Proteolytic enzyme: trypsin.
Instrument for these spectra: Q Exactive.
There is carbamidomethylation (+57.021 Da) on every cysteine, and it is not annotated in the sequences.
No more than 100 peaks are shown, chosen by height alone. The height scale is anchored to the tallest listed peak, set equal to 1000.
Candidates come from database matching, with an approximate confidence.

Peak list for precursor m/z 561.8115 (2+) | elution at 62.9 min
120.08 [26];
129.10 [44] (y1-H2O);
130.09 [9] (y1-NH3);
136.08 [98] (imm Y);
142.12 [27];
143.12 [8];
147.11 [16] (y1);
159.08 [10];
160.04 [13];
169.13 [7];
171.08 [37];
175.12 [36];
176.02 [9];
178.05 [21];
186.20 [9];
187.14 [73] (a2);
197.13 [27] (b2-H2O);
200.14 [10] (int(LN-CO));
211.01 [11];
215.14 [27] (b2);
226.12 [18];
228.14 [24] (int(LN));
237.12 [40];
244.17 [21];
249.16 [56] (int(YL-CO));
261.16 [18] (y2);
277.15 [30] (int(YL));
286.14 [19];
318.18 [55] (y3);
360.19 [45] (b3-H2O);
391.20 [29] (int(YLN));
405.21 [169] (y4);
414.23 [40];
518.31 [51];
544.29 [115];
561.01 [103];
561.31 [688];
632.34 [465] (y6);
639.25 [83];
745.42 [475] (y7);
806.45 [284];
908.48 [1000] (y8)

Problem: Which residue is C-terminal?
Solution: Lysine, i.e. K.

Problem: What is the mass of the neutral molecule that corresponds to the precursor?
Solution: By the relation M = (m/z − 1.00728) × 2, M is 1121.608 Da.

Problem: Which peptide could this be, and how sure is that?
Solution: LTYLNLSGNK
Posterior probability: 99%
Alternatives: nothing close

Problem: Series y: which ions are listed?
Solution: y1, y2, y3, y4, y6, y7 and y8.

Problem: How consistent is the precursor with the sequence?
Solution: Taking 561.8113 as the calculated m/z, the error equals +0.3 ppm.

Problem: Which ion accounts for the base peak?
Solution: Peak m/z 908.48 -> y8: the last 8 residues (YLNLSGNK), charge 1+.